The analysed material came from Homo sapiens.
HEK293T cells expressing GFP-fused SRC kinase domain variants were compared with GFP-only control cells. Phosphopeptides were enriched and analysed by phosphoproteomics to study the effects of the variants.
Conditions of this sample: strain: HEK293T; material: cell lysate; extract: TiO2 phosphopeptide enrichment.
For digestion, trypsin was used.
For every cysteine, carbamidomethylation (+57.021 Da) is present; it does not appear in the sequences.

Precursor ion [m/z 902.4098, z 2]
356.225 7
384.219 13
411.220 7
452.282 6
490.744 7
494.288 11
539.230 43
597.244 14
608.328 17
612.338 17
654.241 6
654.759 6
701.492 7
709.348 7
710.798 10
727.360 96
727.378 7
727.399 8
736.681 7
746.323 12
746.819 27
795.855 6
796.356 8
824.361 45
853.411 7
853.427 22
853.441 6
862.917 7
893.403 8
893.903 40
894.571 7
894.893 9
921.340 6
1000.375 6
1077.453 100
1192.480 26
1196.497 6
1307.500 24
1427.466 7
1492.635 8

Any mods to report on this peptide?
Yes. On the peptide: phosphorylation on Y10.

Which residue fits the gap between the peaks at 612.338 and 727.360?
A gap of 115.022 fits aspartate (D), residue mass 115.027.

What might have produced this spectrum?
GVGVALDDPY(+79.97)ENYRR (near certain, 98%)

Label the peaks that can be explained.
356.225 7 ?
384.219 13 b5
411.220 7 ?
452.282 6 ?
490.744 7 ?
494.288 11 y3
539.230 43 y7 2+
597.244 14 ?
608.328 17 y4
612.338 17 b7
654.241 6 ?
654.759 6 ?
701.492 7 ?
709.348 7 b8-H2O
710.798 10 y10 2+
727.360 96 b8
727.378 7 ?
727.399 8 ?
736.681 7 ?
746.323 12 y11 2+
746.819 27 ?
795.855 6 y12 2+
796.356 8 y12 2+ iso1
824.361 45 y13 2+
853.411 7 prec-H3PO4 2+
853.427 22 ?
853.441 6 ?
862.917 7 ?
893.403 8 prec-H2O 2+
893.903 40 prec-NH3 2+
894.571 7 ?
894.893 9 ?
921.340 6 ?
1000.375 6 ?
1077.453 100 y7
1192.480 26 y8
1196.497 6 b11
1307.500 24 y9
1427.466 7 ?
1492.635 8 ?

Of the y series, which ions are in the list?
y3, y4, y7, y8, y9, y10, y11, y12 and y13.